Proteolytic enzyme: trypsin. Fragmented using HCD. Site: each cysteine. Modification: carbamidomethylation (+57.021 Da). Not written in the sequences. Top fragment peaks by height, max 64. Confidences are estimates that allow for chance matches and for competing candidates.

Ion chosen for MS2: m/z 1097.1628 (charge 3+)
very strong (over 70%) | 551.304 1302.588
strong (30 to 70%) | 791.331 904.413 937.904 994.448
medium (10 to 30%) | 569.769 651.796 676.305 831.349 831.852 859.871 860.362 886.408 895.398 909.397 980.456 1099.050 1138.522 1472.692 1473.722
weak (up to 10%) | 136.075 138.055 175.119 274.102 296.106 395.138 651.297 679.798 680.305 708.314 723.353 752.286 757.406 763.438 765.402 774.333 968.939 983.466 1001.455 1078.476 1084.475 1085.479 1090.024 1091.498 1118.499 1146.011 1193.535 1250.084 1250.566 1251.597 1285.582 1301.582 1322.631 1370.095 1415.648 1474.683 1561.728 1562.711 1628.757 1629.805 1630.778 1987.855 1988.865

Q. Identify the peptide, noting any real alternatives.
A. (+42.01)-AQRYDDLPHYGGMDGVGIPSTMYGDPHAAR (confidence 99%)

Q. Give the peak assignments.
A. 551.304 is y5, 1302.588 is y12, 791.331 is b6, 904.413 is b7, 994.448 is b18++, 937.904 is b17++, 909.397 is b16++, 1472.692 is y14, 831.852 is b14++ 13C, 569.769 is b9++, 831.349 is b14++, 651.796 is y12++, 1138.522 is b9, 859.871 is b15++, 676.305 is b5, 886.408 is y8, 1370.095 is b25++, 136.075 is immonium Y, 1988.865 is y20, 680.305 is b11++ 13C, 723.353 is y7, 1415.648 is b12, 1091.498 is prec-NH3+++, 708.314 is b12++, 1193.535 is y23++, 1001.455 is b8, 983.466 is b8-H2O, 1301.582 is b10, 679.798 is b11++, 1628.757 is y16, 651.297 is b10++, 1118.499 is y10, 1250.084 is y24++, 1285.582 is y12-NH3, 175.119 is y1

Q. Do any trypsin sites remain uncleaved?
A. 1 missed, following R3.